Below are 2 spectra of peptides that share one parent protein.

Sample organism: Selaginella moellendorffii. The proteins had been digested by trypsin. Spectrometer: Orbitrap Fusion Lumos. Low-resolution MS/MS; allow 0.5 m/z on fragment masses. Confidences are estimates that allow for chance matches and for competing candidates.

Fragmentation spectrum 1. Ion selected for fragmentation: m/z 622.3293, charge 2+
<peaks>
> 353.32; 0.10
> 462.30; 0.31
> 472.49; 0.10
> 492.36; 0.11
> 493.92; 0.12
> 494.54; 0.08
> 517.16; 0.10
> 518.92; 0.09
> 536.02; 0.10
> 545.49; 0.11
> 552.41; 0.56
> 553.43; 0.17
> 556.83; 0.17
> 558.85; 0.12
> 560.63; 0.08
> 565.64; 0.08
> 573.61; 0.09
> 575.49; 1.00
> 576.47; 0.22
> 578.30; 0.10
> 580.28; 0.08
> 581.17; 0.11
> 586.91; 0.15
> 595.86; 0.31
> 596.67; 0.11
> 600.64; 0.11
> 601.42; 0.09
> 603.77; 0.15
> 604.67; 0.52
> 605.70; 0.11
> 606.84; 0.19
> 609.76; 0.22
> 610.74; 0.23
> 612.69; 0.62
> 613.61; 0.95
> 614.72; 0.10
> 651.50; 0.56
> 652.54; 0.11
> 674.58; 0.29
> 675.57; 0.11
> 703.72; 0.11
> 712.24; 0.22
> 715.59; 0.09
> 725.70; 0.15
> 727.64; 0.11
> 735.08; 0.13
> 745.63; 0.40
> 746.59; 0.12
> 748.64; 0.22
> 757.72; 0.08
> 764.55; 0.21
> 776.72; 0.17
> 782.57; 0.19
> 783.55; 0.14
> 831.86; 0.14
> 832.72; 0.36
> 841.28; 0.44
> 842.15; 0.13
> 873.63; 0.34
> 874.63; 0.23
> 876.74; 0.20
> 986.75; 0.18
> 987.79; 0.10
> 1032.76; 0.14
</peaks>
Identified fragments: 353.32 [b3-H2O], 462.30 [y4], 493.92 [y9++], 552.41 [b5-H2O], 575.49 [y5], 576.47 [y5 isotope], 613.61 [p-H2O++], 651.50 [b6-H2O], 674.58 [y6], 675.57 [y6 isotope], 745.63 [y7], 746.59 [y7 isotope], 764.55 [b7-H2O], 782.57 [b7], 873.63 [y8], 874.63 [y8 isotope], 986.75 [y9], 987.79 [y9 isotope]
Best candidate: EQIQAVLEDAK (0.99)

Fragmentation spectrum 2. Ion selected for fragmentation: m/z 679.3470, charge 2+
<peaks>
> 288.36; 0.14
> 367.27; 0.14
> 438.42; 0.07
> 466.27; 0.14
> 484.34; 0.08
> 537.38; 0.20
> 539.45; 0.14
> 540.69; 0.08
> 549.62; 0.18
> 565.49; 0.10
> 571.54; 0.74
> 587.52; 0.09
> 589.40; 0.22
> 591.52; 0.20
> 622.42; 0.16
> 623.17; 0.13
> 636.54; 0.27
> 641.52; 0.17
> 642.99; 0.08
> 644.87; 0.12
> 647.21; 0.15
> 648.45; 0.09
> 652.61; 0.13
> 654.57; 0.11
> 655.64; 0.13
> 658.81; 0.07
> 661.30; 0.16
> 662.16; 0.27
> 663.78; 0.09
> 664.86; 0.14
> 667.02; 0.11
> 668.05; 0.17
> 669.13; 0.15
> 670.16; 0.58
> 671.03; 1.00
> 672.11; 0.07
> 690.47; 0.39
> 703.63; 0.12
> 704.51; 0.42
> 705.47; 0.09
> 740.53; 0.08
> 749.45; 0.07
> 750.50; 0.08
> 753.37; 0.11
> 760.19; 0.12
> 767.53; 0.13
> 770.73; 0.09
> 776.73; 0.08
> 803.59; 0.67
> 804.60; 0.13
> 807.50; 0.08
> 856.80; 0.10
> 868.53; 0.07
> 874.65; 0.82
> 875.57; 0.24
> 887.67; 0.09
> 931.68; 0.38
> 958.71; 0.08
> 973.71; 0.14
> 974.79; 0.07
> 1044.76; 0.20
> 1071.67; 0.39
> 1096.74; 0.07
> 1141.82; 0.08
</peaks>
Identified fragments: 367.27 [b4-H2O], 484.34 [b5], 537.38 [b6-H2O], 571.54 [y11++], 591.52 [y5], 636.54 [b7-H2O], 654.57 [b7], 670.16 [p-H2O++], 704.51 [y6], 705.47 [y6 isotope], 749.45 [b8-H2O], 767.53 [b8], 803.59 [y7], 804.60 [y7 isotope], 874.65 [y8], 875.57 [y8 isotope], 973.71 [y9], 974.79 [y9 isotope], 1044.76 [y10], 1141.82 [y11]
Best candidate: ESPAVAVLEEGEK (0.99)

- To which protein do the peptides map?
  Uncharacterized protein (SELMODRAFT_444278, D8S8M4).